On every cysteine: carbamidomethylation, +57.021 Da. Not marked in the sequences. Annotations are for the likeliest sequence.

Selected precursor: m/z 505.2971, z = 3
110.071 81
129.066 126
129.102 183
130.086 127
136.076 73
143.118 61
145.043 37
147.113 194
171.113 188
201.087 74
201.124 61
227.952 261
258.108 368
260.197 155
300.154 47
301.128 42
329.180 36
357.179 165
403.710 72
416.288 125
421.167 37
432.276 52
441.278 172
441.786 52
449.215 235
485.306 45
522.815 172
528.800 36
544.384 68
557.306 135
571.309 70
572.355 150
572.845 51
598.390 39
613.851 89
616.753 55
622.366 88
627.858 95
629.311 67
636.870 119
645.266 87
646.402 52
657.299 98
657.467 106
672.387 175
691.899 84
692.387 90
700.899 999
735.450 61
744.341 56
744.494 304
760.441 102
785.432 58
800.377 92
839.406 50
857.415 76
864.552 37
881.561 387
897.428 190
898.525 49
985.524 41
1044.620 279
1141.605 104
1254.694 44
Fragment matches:
- 147.113: y1
- 260.197: y2
- 416.288: y4
- 544.384: y5
- 657.467: y6
- 744.494: y7
- 881.561: y8
- 441.278: y8^2
- 1044.620: y9
- 522.815: y9^2
- 572.355: y10^2
- 636.870: y11^2
- 672.387: y12^2
- 700.899: y13^2
- 171.113: b2
- 857.415: b8
- 1254.694: b12
- 129.102: y1-H2O
- 130.086: y1-NH3
- 432.276: y8-H2O^2
- 691.899: y13-H2O^2
- 692.387: y13-NH3^2
- 839.406: b8-H2O
- 143.118: a2
- 129.066: internal-GA
- 201.087: internal-AE
- 201.124: internal-SL
- 258.108: internal-GAE
- 300.154: internal-AEV
- 301.128: internal-YH
- 357.179: internal-GAEV
- 110.071: immonium H
- 136.076: immonium Y
Best hit: IGAEVYHSLKGVIK 99%
Mods: none
Theoretical neutral mass: 1512.8664 Da
Precursor mass error: +2.0 ppm
Matched intensity: 68%
Cleavages seen: 12 of 13
From protein: phosphopyruvate hydratase (Eno1, G5C546)
Position in protein: 184-197

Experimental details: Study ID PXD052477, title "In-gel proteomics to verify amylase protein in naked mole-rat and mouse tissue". The study covers Mus musculus and Heterocephalus glaber. Conditions of this sample: extract: in-gel tryptic digest. Peptides were produced with trypsin as the protease. The instrument was Orbitrap Exploris 480, and the fragmentation method was HCD.